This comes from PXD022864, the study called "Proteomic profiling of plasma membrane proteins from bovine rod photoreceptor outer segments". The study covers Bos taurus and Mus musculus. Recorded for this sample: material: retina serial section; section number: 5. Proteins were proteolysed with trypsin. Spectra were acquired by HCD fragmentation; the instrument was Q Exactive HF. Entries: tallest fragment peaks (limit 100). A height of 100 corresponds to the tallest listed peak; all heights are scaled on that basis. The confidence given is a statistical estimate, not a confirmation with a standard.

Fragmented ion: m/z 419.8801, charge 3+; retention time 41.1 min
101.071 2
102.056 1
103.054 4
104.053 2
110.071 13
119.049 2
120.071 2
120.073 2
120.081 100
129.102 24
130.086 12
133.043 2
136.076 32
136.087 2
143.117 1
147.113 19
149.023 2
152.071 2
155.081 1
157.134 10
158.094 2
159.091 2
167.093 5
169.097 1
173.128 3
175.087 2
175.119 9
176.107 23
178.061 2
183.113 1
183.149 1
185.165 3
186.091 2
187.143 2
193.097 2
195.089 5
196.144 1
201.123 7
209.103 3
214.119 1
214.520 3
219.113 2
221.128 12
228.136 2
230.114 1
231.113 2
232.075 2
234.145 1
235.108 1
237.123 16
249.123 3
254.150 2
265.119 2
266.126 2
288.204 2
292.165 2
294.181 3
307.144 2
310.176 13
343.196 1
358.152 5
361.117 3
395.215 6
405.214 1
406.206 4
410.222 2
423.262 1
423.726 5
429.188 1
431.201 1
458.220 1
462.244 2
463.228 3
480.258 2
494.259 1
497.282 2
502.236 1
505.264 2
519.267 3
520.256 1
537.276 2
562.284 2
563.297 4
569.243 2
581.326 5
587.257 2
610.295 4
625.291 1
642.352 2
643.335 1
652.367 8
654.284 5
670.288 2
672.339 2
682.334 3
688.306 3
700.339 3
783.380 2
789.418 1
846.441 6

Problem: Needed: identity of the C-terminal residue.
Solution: Residue: lysine (K).

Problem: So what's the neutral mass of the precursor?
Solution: 1256.618 Da, the result of (m/z minus 1.00728) times 3.

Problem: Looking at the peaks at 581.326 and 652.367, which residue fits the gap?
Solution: The distance between the peaks is 71.041, which fits the residue mass of alanine (A), 71.037.

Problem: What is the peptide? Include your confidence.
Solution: FTYGHAGTIYK 99%

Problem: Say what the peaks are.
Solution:
  110.071 H immonium
  120.081 F immonium
  129.102 y1-H2O
  130.086 y1-NH3
  136.076 Y immonium
  147.113 y1
  167.093 int GH-CO
  195.089 int GH
  209.103 int HA
  221.128 a2
  230.114 int AGT
  231.113 b2-H2O
  237.123 int TY-CO
  249.123 b2
  265.119 int TY
  266.126 int GHA
  292.165 y2-H2O
  310.176 y2
  343.196 int AGTI
  358.152 int YGH
  395.215 y7^2
  423.262 y3
  423.726 y8^2
  429.188 int YGHA
  505.264 y9^2
  581.326 y5
  652.367 y6
  789.418 y7
  846.441 y8

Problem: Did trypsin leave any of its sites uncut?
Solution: Zero missed sites.

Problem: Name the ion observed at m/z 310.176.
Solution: The ion at m/z 310.176 is y2, corresponding to the last 2 residues (YK), charge 1+.

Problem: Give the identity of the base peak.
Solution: Peak m/z 120.081 -> F immonium: the immonium ion of phenylalanine.